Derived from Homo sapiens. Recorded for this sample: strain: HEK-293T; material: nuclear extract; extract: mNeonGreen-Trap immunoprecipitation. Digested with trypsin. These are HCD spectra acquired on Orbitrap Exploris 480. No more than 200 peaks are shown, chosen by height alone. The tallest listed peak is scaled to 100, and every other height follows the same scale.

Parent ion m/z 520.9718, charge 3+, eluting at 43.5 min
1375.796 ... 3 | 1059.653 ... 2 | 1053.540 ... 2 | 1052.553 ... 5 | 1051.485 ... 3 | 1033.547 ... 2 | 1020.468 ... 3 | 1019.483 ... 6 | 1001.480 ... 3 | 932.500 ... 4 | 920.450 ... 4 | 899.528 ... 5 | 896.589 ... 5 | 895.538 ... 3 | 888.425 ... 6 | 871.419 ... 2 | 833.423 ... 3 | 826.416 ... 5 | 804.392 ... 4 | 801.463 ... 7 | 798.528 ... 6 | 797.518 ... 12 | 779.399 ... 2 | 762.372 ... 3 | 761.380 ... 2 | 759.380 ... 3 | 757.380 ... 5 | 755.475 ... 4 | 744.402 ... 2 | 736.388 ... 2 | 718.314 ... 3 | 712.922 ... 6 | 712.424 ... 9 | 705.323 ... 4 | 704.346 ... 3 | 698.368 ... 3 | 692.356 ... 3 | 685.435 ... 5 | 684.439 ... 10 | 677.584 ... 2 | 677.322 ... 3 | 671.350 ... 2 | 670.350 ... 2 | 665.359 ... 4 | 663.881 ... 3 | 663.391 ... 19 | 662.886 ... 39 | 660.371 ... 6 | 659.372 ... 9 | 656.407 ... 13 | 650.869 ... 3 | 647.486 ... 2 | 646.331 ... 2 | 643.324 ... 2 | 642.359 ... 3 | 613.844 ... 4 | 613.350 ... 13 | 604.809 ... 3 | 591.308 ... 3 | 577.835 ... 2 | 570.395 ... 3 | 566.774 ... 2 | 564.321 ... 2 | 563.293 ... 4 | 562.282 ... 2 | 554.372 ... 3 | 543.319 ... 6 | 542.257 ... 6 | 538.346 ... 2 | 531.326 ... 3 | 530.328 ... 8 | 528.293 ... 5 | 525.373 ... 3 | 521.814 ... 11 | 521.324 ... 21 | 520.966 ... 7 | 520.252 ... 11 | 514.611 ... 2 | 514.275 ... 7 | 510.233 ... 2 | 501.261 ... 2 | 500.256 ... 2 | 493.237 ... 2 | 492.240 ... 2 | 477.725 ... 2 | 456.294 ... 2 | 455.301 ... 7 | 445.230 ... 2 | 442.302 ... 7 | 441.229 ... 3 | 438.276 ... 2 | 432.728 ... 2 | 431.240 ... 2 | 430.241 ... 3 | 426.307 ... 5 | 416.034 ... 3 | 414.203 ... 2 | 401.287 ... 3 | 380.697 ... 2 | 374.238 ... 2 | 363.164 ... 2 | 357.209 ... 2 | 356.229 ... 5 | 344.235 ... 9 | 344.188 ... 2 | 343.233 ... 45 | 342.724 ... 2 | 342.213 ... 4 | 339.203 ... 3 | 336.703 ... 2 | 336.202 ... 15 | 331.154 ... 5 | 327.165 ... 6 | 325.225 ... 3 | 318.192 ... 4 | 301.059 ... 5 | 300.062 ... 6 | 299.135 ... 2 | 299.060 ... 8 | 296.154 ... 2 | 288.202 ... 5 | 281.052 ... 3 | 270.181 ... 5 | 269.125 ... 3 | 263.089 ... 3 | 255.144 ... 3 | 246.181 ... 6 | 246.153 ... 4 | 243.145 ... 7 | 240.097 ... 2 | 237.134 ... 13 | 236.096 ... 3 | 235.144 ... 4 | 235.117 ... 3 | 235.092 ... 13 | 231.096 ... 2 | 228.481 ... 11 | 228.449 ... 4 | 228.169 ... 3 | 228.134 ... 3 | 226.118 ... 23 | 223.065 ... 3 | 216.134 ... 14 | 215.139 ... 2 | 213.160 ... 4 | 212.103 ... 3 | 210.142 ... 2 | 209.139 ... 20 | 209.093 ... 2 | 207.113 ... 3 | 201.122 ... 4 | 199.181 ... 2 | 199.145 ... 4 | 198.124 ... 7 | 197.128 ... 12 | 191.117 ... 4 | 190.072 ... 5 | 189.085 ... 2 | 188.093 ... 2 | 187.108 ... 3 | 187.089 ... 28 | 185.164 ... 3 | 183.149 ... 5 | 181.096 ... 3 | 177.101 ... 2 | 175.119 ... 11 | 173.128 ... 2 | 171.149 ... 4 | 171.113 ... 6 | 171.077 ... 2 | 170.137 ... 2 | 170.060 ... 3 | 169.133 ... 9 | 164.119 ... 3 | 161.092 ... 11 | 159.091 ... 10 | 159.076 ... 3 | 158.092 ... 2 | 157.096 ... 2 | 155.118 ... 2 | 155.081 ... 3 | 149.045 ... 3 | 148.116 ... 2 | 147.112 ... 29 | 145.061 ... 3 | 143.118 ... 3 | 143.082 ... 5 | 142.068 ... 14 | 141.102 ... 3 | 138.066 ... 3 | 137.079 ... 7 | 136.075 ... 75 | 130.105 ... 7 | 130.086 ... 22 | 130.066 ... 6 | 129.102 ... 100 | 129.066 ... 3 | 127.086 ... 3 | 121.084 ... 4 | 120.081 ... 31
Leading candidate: HVVAVVLGDVGRSPR
How sure: fairly high, 90%
Competing matches: n/a
Modified residues: none
Elemental formula: C68H117N23O19
Precursor mass error: +2.5 ppm
Matched intensity: 14%
Species: Homo sapiens
Precursor neutral mass: 1559.894 Da
Residues the ladder does not order: V6-P14
Peak assignments:
175.119: y1
528.293: y10^2+
577.835: y11^2+
613.350: y12^2+
662.886: y13^2+
712.424: y14^2+
237.134: b2
336.202: b3
158.092: y1-17
255.144: y2-17
826.416: y8-17
318.192: b3-18
209.139: a2
520.966: p^3+
210.142: a2 M+1
663.391: y13^2+ M+1
712.922: y14^2+ M+1
Likely co-fragmented peptide: MMSKPQTSGAYVLNKVPVK, 4+, precursor 520.28. Ions: y1 147.112, y2 246.181, b2 263.089, y3 343.233, y4 442.302, y5 570.395, y6 684.439, y7 797.518, y8 896.589, y9 1059.653, y13 1375.796